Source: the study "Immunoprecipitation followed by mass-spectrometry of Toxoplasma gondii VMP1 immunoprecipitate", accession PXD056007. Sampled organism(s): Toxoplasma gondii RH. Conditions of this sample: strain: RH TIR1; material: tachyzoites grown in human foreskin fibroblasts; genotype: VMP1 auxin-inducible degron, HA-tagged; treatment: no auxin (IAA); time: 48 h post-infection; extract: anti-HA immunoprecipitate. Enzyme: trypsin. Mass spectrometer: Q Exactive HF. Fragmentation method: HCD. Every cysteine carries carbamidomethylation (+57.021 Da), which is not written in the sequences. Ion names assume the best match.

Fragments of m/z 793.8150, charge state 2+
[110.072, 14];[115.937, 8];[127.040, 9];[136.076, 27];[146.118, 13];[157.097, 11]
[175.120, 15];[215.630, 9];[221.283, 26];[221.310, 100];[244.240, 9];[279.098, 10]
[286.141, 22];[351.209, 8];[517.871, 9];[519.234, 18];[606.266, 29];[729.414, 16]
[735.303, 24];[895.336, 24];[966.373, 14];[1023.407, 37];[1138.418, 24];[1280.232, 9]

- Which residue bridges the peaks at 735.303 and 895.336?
  The separation is 160.033, consistent with cysteine (C) with carbamidomethylation at residue mass 160.031.

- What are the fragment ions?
  - y1, 175.120
- y4, 519.234
- y5, 606.266
- y6, 735.303
- y7, 895.336
- y8, 966.373
- y9, 1023.407
- y10, 1138.418
- b2, 157.097
- b3, 286.141
- internal YD, 279.098
- Y immonium, 136.076

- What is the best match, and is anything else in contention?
  1. VGEYDGACESPSCR: 0.99

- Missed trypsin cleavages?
  No missed cleavages.